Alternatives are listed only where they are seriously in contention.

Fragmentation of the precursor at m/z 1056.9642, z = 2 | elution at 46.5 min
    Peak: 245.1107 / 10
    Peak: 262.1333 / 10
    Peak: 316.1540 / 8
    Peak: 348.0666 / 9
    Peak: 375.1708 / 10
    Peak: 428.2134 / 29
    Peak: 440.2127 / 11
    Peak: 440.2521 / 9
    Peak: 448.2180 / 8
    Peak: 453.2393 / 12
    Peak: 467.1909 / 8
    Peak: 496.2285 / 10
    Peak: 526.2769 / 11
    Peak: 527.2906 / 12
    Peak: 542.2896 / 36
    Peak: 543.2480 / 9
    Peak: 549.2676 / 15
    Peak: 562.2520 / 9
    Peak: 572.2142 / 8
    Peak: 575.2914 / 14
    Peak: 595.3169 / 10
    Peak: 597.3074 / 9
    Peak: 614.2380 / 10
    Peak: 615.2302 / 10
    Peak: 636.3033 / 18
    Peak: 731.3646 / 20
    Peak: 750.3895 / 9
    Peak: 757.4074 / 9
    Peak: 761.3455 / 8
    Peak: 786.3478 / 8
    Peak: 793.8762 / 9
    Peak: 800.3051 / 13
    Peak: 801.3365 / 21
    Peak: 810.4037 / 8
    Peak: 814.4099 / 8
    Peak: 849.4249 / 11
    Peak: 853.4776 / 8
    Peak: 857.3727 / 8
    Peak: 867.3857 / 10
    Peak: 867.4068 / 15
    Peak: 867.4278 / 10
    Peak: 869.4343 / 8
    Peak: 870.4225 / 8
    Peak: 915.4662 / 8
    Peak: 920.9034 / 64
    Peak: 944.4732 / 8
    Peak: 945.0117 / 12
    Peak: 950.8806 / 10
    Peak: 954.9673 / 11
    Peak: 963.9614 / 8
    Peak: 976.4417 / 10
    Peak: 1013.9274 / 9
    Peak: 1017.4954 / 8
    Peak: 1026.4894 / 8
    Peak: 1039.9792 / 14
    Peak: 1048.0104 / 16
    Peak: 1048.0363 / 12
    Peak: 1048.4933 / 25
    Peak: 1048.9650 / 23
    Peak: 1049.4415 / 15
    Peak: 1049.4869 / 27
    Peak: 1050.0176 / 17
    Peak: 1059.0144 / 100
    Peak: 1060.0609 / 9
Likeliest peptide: SGQPDEWGETYNLSTWDK
Certainty: 90%
Molecular formula: C93H129N23O34 | Share of listed intensity explained: 19% | Cleavages seen: 7 of 17 | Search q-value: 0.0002 | Precursor neutral mass: 2111.914 Da | Order not fixed by the main ion series: S1-Q3, P4-E6, G8-T10, Y11-L13, W16-K18
Assigned peaks: 448.22 (y3), 549.27 (y4), 636.30 (y5), 1026.49 (y8), 920.90 (y15²⁺), 614.24 (b6), 800.31 (b7), 245.11 (y2-NH3), 731.36 (y6-H2O), 467.19 (b5-H2O)

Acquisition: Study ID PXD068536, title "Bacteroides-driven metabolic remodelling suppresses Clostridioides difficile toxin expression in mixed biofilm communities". Derived from Phocaeicola dorei CL02T00C15. Experimental condition: strain: CL02T00C15; medium: SAB+ broth. Peptides were generated by digestion with trypsin. Mass spectrometer: timsTOF Pro.